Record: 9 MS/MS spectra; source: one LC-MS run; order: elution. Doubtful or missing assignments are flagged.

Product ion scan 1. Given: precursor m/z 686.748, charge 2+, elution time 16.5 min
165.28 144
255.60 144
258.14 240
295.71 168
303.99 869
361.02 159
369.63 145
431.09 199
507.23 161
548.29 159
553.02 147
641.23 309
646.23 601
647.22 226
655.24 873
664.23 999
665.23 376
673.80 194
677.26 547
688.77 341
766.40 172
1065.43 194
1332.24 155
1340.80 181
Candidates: unknown

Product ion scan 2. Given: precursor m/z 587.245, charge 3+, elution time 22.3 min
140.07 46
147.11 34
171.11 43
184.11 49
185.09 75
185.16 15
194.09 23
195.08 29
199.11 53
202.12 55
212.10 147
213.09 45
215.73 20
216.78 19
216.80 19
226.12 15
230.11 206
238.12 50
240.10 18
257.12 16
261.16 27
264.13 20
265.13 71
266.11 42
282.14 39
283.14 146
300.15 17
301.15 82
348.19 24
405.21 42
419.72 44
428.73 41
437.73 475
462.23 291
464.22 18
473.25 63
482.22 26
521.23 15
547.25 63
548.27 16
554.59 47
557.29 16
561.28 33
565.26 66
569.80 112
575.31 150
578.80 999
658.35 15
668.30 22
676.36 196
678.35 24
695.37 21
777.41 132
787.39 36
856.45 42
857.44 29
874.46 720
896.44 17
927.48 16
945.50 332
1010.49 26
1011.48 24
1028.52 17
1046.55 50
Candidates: unknown
Seems to contain ions of: QTAPTTLGGSNK (2+, m/z 587.81): y1 147.11, b2 230.11, y2 261.16, b3 301.15, y3 348.19, y4 405.21, y5 462.23, y6 575.31, y7 676.36, y8 777.41, y9 874.46, y10 945.50, y11 1046.55

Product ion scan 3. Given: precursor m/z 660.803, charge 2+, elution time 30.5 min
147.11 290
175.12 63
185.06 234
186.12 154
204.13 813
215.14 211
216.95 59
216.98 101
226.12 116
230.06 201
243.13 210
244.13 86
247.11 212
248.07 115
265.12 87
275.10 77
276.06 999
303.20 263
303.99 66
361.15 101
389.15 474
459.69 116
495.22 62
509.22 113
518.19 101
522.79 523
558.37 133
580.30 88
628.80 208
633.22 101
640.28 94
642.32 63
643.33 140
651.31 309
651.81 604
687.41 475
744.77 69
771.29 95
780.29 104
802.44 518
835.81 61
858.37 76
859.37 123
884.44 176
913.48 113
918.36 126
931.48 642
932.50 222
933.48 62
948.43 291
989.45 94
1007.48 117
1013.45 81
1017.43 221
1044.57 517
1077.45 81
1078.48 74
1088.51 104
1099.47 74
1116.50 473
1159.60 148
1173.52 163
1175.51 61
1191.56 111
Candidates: no confident match

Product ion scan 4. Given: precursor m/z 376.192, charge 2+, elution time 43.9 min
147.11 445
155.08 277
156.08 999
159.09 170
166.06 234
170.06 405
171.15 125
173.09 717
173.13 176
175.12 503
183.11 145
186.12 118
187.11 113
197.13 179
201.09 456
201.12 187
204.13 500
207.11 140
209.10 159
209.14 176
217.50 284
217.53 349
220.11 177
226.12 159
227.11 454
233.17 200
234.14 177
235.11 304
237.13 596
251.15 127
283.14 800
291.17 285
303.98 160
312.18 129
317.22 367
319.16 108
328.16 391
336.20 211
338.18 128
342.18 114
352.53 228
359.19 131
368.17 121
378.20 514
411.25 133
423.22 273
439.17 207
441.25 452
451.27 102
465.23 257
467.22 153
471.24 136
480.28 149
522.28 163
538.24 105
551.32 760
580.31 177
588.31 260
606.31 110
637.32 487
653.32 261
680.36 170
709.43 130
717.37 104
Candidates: no confident match

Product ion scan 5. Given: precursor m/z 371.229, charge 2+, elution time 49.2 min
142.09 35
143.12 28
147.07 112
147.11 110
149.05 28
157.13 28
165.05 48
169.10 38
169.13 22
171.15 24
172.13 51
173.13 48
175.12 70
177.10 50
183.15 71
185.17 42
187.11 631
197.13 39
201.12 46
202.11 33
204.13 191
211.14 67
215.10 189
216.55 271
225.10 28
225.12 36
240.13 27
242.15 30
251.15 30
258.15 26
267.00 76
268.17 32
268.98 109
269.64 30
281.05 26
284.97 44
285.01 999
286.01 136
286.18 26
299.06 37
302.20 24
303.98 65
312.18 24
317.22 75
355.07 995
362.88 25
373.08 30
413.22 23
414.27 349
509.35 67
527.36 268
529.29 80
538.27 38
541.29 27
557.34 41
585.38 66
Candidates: {"DVLPLGK": 0.45, "DVLIPGK": 0.30}
The fragments do not clearly separate these candidates.
Peak assignments (first sequence): [(187.11, "a2"), (414.27, "y4"), (527.36, "y5"), (204.13, "y2"), (215.10, "b2"), (147.11, "y1"), (317.22, "y3"), (268.17, "internal PLG")]

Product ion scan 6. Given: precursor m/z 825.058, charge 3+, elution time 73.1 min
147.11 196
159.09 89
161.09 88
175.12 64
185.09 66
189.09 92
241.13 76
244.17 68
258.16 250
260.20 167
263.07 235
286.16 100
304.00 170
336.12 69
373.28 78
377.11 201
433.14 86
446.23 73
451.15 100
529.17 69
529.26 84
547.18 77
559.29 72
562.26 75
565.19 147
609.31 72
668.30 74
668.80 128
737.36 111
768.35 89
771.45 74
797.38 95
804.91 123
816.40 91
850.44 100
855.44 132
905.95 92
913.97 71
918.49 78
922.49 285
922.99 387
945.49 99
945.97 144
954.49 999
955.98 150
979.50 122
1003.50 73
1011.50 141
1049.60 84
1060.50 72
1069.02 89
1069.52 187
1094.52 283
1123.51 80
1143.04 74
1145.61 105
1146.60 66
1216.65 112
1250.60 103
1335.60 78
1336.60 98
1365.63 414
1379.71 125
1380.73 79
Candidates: none found

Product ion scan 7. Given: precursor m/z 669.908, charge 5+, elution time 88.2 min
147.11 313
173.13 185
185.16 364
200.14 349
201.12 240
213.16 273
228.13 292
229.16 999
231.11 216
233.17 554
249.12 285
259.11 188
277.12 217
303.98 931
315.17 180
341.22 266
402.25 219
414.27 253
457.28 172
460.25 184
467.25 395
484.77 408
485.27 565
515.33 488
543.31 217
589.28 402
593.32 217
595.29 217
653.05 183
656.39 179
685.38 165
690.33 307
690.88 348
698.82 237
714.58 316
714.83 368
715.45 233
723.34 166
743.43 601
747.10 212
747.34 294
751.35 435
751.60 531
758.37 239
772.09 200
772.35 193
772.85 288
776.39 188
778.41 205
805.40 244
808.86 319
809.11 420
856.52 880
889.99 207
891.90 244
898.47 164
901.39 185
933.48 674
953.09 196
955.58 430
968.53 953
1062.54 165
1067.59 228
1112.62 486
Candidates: no confident match
Seems to contain ions of: LGGSAVISLEGKPL (2+, m/z 670.89): b3 228.13, y2 229.16, b4 315.17, y4 414.27, b6 485.27, y5 543.31, y6 656.39, y7 743.43, y9 955.58

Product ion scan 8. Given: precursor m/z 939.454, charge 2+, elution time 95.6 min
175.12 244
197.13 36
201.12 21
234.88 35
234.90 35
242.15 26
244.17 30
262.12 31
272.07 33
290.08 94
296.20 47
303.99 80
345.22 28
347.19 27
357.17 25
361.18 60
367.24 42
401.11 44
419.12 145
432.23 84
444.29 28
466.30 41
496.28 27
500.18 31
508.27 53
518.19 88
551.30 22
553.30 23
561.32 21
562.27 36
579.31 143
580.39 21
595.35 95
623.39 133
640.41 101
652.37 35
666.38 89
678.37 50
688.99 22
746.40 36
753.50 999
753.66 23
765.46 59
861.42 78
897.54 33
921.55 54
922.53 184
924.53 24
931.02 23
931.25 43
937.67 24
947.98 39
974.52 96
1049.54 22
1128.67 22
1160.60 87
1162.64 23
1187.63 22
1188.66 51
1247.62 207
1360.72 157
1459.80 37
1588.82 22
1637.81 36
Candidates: {"EEC[+57.0215]VIPTPC[+57.0215]YKPKEK": 0.35, "EC[+57.0215]EVIPTPC[+57.0215]YKPKEK": 0.05}
The order of two neighbouring residues is in doubt.
Peak assignments (first sequence): [(1247.62, "y10"), (1360.72, "y11"), (419.12, "b3"), (518.19, "b4"), (401.11, "b3-H2O"), (1459.80, "y12"), (500.18, "b4-H2O"), (1049.54, "y8")]

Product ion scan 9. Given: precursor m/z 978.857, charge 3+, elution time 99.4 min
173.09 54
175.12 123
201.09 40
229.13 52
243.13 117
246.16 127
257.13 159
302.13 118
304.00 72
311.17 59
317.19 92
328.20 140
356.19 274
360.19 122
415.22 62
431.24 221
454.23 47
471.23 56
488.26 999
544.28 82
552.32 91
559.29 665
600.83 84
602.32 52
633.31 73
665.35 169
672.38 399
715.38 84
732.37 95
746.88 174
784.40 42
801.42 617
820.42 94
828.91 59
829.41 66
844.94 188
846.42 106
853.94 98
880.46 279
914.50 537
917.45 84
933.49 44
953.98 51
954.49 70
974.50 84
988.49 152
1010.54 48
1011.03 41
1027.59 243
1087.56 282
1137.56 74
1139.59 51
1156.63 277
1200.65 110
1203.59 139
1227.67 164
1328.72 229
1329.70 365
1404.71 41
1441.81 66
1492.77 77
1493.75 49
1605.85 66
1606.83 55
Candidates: none found

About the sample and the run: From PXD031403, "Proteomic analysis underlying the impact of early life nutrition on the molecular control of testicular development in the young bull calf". Species: Bos taurus. The enzyme used for digestion was trypsin. Run on Q Exactive, fragmented with HCD.